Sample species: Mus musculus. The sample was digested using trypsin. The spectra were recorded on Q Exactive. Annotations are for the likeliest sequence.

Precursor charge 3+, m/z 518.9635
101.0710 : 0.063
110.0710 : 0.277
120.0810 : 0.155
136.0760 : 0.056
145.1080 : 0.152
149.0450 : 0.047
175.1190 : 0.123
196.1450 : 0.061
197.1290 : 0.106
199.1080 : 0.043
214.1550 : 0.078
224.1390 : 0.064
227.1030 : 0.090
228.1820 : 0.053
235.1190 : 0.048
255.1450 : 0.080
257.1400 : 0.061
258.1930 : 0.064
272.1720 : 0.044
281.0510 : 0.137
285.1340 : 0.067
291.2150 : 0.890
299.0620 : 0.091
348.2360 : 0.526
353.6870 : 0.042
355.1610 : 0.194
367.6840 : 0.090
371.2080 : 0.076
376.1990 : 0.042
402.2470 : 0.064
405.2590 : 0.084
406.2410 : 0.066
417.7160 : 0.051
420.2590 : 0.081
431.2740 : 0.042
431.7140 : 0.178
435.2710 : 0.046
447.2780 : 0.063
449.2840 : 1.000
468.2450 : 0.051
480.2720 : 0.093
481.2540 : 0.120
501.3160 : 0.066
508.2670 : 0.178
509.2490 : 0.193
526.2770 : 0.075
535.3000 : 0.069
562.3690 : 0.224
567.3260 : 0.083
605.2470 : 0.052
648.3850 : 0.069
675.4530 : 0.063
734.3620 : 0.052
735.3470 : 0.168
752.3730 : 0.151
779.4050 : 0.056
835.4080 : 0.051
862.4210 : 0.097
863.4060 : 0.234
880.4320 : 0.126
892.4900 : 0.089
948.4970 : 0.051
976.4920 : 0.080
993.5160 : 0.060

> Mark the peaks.
291.2150  y1 +K(+144.10)
348.2360  y2 +G
449.2840  y3 +T
562.3690  y4 +I
675.4530  y5 +L
526.2770  b4
752.3730  b6 +PE
880.4320  b7 +Q
993.5160  b8 +L
431.2740  y3-18
224.1390  b2-18
371.2080  b3-18
508.2670  b4-18
509.2490  b4-17
734.3620  b6-18
735.3470  b6-17
367.6840  b6-18^2+
862.4210  b7-18
863.4060  b7-17
431.7140  b7-18^2+
976.4920  b8-17
101.0710  a1
214.1550  a2
199.1080  int(PE-28)
227.1030  int(PE)
235.1190  int(HP)
257.1400  int(FH-28)
285.1340  int(FH)
355.1610  int(PEQ)
468.2450  int(PEQL)
110.0710  Imm-H
120.0810  Imm-F
145.1080  cleaved tag

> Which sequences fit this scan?
QLFHPEQLITGK(+144.10) - 99%